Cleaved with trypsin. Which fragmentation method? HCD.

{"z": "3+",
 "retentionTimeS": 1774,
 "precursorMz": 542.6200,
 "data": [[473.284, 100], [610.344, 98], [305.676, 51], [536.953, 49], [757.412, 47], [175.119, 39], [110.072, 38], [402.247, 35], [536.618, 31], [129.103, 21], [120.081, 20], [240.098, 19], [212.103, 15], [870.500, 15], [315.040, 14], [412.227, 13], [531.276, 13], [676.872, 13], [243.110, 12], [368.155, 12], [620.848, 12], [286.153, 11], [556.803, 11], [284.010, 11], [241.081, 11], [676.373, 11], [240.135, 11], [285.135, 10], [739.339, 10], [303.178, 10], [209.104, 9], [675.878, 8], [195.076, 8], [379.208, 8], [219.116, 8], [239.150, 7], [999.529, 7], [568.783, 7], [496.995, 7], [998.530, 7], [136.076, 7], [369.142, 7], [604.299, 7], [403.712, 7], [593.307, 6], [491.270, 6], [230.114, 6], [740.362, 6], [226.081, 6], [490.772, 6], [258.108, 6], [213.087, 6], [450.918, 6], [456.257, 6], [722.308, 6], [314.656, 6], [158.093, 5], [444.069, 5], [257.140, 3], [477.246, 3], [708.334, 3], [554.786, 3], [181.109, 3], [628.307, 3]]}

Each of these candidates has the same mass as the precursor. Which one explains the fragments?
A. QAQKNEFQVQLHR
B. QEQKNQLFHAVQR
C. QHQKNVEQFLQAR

B; QEQKNQLFHAVQR. Ion types: b and y; matched: 2 for A, 14 for B and 1 for C.

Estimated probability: 99%
Assigned peaks: 110.072: immonium H, 120.081: immonium F, 158.093: y(1)-17, 175.119: y(1), 181.109: internal-HA-28, 209.104: internal-HA, 230.114: a(2), 240.098: b(2)-18, 241.081: b(2)-17, 243.110: internal-NQ, 257.140: internal-FH-28, 258.108: b(2), 285.135: internal-FH, 286.153: y(2)-17, 303.178: y(2), 305.676: y(5)^2, 314.656: b(5)^2, 368.155: b(3)-18, 369.142: b(3)-17, 379.208: y(6)^2, 402.247: y(3), 456.257: y(4)-17, 473.284: y(4), 491.270: y(8)-17^2, 536.618: precursor-18^3, 536.953: precursor-17^3, 556.803: y(9)^2, 568.783: b(9)-17^2, 604.299: b(10)-17^2, 610.344: y(5), 620.848: y(10)^2, 628.307: b(5), 739.339: b(6)-17, 757.412: y(6), 870.500: y(7)